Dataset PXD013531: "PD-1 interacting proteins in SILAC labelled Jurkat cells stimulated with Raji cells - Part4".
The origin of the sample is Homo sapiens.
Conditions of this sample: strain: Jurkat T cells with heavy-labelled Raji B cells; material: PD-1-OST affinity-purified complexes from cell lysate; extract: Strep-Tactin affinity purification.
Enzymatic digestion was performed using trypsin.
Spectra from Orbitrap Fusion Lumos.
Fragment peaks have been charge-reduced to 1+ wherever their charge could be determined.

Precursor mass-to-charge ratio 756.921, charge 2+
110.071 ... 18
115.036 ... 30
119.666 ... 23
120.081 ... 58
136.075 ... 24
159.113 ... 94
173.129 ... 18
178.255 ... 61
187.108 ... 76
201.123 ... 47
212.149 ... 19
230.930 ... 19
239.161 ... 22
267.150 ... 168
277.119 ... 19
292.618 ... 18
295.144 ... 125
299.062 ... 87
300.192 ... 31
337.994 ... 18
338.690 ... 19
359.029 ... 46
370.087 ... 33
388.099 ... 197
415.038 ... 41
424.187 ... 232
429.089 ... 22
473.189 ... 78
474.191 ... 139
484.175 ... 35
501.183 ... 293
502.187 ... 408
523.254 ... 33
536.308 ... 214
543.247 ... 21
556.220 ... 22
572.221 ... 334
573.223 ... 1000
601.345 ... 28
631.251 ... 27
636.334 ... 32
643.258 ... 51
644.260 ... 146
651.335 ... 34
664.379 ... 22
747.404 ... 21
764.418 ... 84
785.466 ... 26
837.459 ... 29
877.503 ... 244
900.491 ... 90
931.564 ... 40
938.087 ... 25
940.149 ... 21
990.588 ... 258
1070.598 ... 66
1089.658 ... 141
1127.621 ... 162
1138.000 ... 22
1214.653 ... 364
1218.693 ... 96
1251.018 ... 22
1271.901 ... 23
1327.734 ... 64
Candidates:
1. FFEVILIDPFHK[+8.0142] [99%]
Theoretical neutral mass: 1511.8268 Da | Intensity explained: 28% | Cleavages seen: 7 of 11 | Protein match: Large ribosomal subunit protein eL15 (RPL15, P61313) | Organism: Homo sapiens | Residues the ladder does not order: P9-K12
Identified fragments:
| m/z | ion |
|---|---|
| 110.071 | immonium H |
| 120.081 | immonium F |
| 267.150 | a2 |
| 295.144 | b2 |
| 424.187 | b3 |
| 523.254 | b4 |
| 536.308 | y4 |
| 601.345 | y10-NH3++ |
| 636.334 | b5 |
| 651.335 | y5 |
| 764.418 | y6 |
| 877.503 | y7 |
| 990.588 | y8 |
| 1089.658 | y9 |
| 1218.693 | y10 |